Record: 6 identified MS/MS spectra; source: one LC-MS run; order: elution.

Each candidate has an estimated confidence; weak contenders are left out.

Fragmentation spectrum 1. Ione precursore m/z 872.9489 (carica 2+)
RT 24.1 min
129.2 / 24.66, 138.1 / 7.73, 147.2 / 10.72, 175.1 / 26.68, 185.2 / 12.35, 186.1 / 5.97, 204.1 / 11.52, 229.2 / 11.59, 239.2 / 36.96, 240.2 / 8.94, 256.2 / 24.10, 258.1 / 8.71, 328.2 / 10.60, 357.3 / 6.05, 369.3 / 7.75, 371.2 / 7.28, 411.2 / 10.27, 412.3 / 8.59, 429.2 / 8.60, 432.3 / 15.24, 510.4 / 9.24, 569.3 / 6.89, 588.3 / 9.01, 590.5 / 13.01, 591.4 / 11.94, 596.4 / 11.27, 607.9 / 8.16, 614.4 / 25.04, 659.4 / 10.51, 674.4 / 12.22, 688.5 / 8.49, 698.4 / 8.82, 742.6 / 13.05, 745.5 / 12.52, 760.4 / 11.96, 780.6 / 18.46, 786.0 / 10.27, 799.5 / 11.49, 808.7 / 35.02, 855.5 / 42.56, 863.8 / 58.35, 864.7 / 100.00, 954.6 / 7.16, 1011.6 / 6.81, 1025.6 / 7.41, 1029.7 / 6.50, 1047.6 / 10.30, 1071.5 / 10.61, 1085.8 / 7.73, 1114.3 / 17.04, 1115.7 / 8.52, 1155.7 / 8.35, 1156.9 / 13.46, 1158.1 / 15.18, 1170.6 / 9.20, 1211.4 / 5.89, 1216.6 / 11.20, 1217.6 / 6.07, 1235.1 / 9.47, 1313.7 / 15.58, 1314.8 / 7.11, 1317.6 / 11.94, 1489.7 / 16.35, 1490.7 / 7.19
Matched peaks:
y(1)	175.1
y(3)	432.3
y(5)	674.4
y(8)	1047.6
y(12)	1489.7
y(12)^2+	745.5
b(2)	256.2
b(5)	569.3
b(6)	698.4
b(9)	1071.5
b(11)	1313.7
b(13)^2+	786.0
y(8)-H2O	1029.7
b(2)-NH3	239.2
precursor-H2O^2+	863.8
b(11) isotope	1314.8
y(12) isotope	1490.7
Sequence: VRPSEEMIELEKER
Estimated probability: 0.90
Competing matches: nothing close
Mods: none
From protein: PALM2-AKAP2 fusion protein (Pakap, O54931)

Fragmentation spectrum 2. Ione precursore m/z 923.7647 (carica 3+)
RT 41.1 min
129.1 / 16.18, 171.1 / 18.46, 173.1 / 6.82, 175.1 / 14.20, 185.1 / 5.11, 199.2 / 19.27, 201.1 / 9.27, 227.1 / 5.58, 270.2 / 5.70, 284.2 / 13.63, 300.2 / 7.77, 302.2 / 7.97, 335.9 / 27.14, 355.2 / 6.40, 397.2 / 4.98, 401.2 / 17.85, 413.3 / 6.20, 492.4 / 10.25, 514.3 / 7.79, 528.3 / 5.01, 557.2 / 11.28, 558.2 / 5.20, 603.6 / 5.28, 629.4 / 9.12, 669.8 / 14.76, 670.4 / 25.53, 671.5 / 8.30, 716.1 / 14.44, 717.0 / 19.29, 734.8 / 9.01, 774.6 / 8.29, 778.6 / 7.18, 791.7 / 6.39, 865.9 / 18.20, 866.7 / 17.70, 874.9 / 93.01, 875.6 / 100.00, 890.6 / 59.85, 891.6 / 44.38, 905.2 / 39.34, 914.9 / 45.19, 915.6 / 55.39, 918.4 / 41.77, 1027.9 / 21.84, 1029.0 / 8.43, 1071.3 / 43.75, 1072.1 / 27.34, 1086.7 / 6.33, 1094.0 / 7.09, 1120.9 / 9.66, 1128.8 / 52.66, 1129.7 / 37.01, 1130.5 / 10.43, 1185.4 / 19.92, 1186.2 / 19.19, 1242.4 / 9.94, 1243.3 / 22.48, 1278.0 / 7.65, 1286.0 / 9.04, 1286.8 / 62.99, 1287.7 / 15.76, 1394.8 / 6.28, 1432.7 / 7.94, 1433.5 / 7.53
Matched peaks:
y(1)	175.1
y(4)	557.2
y(5)	670.4
y(5)^2+	335.9
y(8)^2+	492.4
y(11)^2+	669.8
y(12)^2+	734.8
y(13)^2+	791.7
y(13)^3+	528.3
y(18)^2+	1027.9
y(19)^2+	1071.3
y(20)^2+	1128.8
y(21)^2+	1185.4
y(23)^2+	1286.0
b(2)	199.2
b(4)	401.2
b(4)^2+	201.1
b(5)	514.3
b(6)	629.4
a(2)	171.1
b(7) or b(14)^2+	716.1
y(4) isotope	558.2
y(5) isotope	671.5
Sequence: TPSDLDSTGNSLNEPEEPTDIPERR
Estimated probability: 0.99
Competing matches: nothing close
Mods: none
From protein: Rho GTPase-activating protein 7 (Dlc1, Q9R0Z9)

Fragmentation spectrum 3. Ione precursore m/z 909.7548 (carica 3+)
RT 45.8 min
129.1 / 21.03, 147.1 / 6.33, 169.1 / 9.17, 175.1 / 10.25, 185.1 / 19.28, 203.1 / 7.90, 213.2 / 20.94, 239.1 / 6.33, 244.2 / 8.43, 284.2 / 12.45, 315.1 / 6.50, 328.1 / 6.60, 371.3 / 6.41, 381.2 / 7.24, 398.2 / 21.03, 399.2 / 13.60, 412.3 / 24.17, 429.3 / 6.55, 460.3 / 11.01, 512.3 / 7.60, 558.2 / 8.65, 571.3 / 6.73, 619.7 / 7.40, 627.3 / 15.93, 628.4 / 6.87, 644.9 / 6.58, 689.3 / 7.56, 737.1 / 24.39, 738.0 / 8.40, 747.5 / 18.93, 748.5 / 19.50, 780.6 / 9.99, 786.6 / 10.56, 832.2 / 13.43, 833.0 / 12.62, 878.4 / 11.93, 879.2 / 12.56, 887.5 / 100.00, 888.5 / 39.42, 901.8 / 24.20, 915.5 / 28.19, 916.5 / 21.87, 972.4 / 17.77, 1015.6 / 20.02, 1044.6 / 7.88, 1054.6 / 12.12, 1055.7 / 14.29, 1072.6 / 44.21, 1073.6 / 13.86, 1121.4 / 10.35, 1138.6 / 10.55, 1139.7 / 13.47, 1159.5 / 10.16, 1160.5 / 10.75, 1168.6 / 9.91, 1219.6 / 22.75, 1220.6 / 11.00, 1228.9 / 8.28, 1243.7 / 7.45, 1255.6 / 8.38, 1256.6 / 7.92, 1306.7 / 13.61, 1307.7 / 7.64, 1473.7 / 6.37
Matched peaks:
y(1)	147.1
y(2)	244.2
y(4)	398.2
y(8)	915.5
y(9)	1044.6
y(10)	1159.5
y(11)^2+	644.9
y(13)^2+	737.1
y(14)^2+	780.6
y(16)^2+	878.4
b(7)	786.6
b(9)	972.4
b(11)	1168.6
b(12)	1255.6
b(20)^2+	1072.6
y(1)-H2O	129.1
y(3)-NH3	284.2
y(4)-NH3	381.2
b(12) isotope	1256.6
Sequence: NKDGKDQGEPVSPSEDEPFSWPGPK
Estimated probability: 0.99
Competing matches: nothing close
Mods: none
From protein: Rho GTPase-activating protein 21 (Arhgap21, Q6DFV3)

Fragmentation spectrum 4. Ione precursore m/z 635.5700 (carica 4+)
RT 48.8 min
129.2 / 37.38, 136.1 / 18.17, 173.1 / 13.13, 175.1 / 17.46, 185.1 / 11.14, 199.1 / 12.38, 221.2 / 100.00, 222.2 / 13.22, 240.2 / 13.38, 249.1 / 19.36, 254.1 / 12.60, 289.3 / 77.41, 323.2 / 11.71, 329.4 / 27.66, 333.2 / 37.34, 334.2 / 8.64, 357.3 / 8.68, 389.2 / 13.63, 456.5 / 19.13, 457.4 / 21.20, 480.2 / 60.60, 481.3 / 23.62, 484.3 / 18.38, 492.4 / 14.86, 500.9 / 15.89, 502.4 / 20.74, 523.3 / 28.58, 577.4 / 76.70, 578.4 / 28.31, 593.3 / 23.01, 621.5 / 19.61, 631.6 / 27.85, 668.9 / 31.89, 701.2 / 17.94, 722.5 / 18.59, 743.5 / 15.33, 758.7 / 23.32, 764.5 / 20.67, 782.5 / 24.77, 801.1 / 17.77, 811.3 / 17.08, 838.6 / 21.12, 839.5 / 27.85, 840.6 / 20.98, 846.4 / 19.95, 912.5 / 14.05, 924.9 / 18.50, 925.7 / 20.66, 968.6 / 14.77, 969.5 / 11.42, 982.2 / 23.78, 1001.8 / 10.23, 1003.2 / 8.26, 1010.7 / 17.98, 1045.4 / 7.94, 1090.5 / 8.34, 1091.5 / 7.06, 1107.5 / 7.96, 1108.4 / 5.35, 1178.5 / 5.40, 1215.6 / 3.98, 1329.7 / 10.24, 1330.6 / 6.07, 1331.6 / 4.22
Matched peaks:
y(1)	175.1
y(3)	333.2
y(4)	480.2
y(5)	577.4
y(5)^2+	289.3
y(10)	1107.5
y(11)	1178.5
y(19)^2+	1010.7
b(2)	249.1
b(18)^2+	924.9
b(19)^2+	982.2
y(10)-NH3	1090.5
b(4)-H2O	389.2
b(12)-NH3	1215.6
b(16)-H2O^2+	801.1
a(2)	221.2
y(4) isotope	481.3
y(5) isotope	578.4
y(10)-NH3 isotope	1091.5
y(10) isotope	1108.4
Sequence: TFGTLPPKVPGHEASVDDNPFGTR
Estimated probability: 0.99
Competing matches: nothing close
Mods: none
From protein: Liprin-beta-1 (Ppfibp1, Q8C8U0)

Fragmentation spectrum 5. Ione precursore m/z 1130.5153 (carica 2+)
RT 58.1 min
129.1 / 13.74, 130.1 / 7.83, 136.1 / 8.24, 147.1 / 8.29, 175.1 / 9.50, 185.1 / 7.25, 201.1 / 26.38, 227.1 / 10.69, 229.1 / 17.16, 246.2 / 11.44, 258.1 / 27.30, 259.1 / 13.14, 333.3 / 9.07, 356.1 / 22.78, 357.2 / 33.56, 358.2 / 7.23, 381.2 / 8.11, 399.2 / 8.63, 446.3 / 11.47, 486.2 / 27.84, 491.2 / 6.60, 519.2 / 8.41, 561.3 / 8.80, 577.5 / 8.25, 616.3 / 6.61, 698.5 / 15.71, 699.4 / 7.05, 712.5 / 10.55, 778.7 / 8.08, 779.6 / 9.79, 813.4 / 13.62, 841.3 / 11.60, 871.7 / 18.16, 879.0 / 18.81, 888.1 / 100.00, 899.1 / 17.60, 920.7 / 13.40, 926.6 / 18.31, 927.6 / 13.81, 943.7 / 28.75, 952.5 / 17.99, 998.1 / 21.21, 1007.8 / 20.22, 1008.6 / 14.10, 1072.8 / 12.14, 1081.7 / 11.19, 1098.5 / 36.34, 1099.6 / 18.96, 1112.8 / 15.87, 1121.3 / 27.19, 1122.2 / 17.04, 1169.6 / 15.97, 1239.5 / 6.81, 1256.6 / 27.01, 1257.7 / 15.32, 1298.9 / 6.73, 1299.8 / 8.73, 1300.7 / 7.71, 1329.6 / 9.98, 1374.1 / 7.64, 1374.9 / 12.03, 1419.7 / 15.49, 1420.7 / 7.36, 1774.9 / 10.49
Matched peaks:
y(1)	147.1
y(2)	246.2
y(3)	333.3
y(4)	446.3
y(5)	561.3
y(6)	698.5
y(8)	926.6
y(10)	1098.5
y(11)	1169.6
y(12)	1256.6
y(13)	1419.7
y(16)	1774.9
y(16)^2+	888.1
y(17)^2+	952.5
b(2)	229.1
b(3)	357.2
b(4)	486.2
b(7)	841.3
y(1)-H2O	129.1
y(12)-NH3	1239.5
y(16)-H2O^2+	879.0
a(2)	201.1
y(7) or a(7)	813.4
imm(Y)	136.1
b(3) isotope	358.2
y(6) isotope	699.4
y(8) isotope	927.6
y(10) isotope	1099.6
y(12) isotope	1257.7
y(13) isotope	1420.7
Sequence: DLQEPEEYSAGDLDHDLSVK
Estimated probability: 0.99
Competing matches: nothing close
Mods: none
From protein: Protein Shroom2 (Shroom2, A2ALU4)

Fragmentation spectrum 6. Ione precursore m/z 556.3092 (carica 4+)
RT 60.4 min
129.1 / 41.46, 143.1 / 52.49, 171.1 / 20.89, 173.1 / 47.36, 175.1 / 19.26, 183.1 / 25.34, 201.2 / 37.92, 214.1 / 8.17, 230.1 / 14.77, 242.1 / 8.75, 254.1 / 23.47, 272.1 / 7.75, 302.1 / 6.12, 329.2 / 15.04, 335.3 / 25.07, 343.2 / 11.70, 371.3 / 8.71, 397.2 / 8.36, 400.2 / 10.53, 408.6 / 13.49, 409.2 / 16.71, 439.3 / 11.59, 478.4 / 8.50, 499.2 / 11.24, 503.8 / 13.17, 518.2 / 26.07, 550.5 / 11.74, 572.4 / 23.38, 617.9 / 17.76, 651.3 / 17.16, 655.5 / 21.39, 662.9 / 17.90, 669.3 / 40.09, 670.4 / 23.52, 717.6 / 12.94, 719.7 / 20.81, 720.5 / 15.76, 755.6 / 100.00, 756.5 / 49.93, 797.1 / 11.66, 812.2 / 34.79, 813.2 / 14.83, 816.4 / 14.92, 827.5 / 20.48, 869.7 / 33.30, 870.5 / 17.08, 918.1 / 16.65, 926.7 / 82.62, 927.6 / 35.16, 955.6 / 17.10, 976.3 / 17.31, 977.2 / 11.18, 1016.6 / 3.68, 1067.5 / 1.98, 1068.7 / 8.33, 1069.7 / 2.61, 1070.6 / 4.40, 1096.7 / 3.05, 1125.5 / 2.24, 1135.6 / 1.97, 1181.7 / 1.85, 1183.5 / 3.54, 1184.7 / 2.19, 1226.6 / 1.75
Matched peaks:
y(1)	175.1
y(5)	572.4
y(6)	669.3
y(6)^2+	335.3
y(7)	756.5
y(8)	827.5
y(9)	955.6
y(9)^2+	478.4
y(10)	1068.7
y(11)	1181.7
y(12)^2+	655.5
y(14)^2+	755.6
y(15)^2+	812.2
y(16)^2+	869.7
y(17)^2+	926.7
y(18)^2+	976.3
b(2)	201.2
b(4)	371.3
y(3)-H2O	400.2
b(2)-H2O	183.1
a(2)	173.1
y(10) isotope	1069.7
Sequence: VTAVNDIAEQLLKASPPGKDR
Estimated probability: 0.99
Competing matches: nothing close
Mods: none
From protein: Spectrin beta chain (Sptbn2, Q68FG2)

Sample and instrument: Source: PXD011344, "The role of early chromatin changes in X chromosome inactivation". This sample is of Mus musculus origin. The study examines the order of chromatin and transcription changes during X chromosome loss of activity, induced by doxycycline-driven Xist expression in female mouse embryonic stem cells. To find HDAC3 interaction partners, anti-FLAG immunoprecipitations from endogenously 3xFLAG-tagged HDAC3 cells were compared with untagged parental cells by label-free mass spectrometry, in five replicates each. Conditions of this sample: strain: TX1072 female embryonic stem cell line or derived clone; material: embryonic stem cell nuclear extract; extract: anti-FLAG immunoprecipitation, on-bead digest. Proteolysis was carried out with trypsin. Instrument used: Orbitrap Fusion. Fragmentation used: HCD. Low-resolution MS/MS; allow 0.5 m/z on fragment masses.